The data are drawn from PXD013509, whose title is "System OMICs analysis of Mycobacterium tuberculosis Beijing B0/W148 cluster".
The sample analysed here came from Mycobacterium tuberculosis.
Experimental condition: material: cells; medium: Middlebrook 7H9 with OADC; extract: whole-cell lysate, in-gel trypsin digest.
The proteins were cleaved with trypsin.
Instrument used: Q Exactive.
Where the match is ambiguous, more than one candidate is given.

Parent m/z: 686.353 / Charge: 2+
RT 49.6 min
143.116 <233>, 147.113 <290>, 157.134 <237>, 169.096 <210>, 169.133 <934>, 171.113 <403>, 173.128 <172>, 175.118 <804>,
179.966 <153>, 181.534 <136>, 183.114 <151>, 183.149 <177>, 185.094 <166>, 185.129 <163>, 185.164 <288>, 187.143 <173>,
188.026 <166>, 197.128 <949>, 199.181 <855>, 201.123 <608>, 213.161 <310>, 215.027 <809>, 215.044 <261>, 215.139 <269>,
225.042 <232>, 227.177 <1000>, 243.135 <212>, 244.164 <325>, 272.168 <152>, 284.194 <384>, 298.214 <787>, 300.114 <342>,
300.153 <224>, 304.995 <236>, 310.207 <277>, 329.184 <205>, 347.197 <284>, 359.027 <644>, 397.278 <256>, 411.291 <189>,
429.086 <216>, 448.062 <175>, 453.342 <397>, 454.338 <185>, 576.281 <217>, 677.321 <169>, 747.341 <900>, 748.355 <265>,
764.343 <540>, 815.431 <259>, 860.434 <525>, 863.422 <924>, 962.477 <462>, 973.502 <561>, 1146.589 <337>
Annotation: 147.11 (y1); 201.12 (y2-NH3); 300.11 (b3); 329.18 (y3-H2O); 347.20 (y3); 747.34 (y7); 860.43 (y8); 973.50 (y9)
Putative IDs:
* SDPVLLGIDDEAK (0.99)
Modified residues: none; Chemical formula: C59H98N14O23; Calculated mass: 1370.6929 Da; Measured neutral mass: 1370.691 Da; Residues the ladder does not order: S1-P3, G7-D10, E11-A12